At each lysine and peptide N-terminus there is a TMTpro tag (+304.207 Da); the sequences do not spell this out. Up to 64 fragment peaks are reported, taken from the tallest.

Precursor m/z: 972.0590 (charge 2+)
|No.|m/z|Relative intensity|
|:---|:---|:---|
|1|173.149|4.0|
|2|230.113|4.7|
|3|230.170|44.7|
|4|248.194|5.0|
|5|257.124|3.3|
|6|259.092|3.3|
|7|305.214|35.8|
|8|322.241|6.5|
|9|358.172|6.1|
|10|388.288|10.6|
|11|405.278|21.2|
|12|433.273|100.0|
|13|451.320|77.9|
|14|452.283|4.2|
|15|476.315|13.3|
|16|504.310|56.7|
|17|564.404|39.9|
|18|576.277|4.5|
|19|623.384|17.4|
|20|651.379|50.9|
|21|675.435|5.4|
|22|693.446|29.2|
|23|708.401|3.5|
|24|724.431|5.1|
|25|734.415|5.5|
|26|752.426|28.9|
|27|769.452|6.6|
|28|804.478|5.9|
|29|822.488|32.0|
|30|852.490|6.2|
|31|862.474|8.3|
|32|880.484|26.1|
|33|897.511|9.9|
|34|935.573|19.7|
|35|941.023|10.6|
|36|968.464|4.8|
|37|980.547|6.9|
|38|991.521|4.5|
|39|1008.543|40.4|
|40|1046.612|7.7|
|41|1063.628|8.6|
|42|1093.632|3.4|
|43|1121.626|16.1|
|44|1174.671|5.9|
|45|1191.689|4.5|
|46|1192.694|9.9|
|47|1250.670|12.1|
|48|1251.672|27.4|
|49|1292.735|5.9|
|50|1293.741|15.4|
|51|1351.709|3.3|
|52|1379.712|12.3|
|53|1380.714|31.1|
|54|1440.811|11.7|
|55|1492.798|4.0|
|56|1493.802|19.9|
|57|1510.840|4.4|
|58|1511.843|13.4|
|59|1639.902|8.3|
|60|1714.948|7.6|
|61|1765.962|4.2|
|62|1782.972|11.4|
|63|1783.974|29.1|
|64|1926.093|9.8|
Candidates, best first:
1. QAFTQQIEELK, probability 99%
Modifications: only the fixed ones; Monoisotopic mass: 1942.1021 Da; Error: +0.7 ppm
Marked peaks: 230.11 is int TQ, 257.12 is int QQ, 259.09 is int EE, 305.21 is intact tag, 358.17 is int TQQ, 405.28 is a1+, 433.27 is b1+, 451.32 is y1+, 476.32 is a2+, 504.31 is b2+, 564.40 is y2+, 623.38 is a3+, 651.38 is b3+, 675.44 is y3-H2O+, 693.45 is y3+, 724.43 is a4+, 734.42 is b4-H2O+, 752.43 is b4+, 804.48 is y4-H2O+, 822.49 is y4+, 852.49 is a5+, 862.47 is b5-H2O+, 880.48 is b5+, 935.57 is y5+, 980.55 is a6+, 991.52 is b6-NH3+, 1008.54 is b6+, 1046.61 is y6-NH3+, 1063.63 is y6+, 1093.63 is a7+, 1121.63 is b7+, 1174.67 is y7-NH3+, 1191.69 is y7+, 1250.67 is b8+, 1292.74 is y8+, 1351.71 is a9+, 1379.71 is b9+, 1492.80 is b10+, 1510.84 is y10+

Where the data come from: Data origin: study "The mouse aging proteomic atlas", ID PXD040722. organism=Mus musculus. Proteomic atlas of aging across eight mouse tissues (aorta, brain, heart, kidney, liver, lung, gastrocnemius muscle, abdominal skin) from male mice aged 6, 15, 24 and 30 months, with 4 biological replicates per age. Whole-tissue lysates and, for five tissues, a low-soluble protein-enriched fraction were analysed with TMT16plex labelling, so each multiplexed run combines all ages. Experimental condition: strain: C57BL/6J; genotype: wild type; mixed in run: ages 6, 15, 24 and 30 months. The peptides come from proteins digested with trypsin. Measurements were performed with Orbitrap Fusion Lumos as the instrument.